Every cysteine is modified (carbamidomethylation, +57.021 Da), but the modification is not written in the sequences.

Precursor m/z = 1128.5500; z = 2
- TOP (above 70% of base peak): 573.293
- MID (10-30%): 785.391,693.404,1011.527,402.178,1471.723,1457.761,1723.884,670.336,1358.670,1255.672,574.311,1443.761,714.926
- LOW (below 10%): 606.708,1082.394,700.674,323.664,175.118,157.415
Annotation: 175.118 (y1 +R) | 573.293 (y5) | 785.391 (y7 +PD) | 1011.527 (y9 +LL) | 1255.672 (y11 +ML) | 670.336 (b6) | 1471.723 (b13) | 402.178 (b4-H2O)
Peptide: GFQSIHESDMLLLPDPETAR
Confidence in the match: 90%
Chemical formula: C98H154N26O33S
Precursor error: -1.7 ppm
Share of listed intensity explained: 60%
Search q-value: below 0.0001
Organism: Mycobacterium tuberculosis
Observed mass: 2255.085 Da
Order not shown by the fragments: G1-H6, E7-D9, M10-L11, P14-D15, P16-A19

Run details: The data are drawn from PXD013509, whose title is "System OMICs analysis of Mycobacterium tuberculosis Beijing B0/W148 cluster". The sample was obtained from Mycobacterium tuberculosis. Proteogenomic and multi-omics characterisation of Mycobacterium tuberculosis strain RUS_B0, a representative of the Beijing B0/W148 cluster, compared with reference strain H37Rv. Label-free proteomics of cultured cells was combined with genome and RNA-seq data to find expression differences, correct gene start sites and identify new genes; the H37Rv proteome came from a separate dataset. The proteins were cleaved with trypsin. Analysis was carried out on Q Exactive.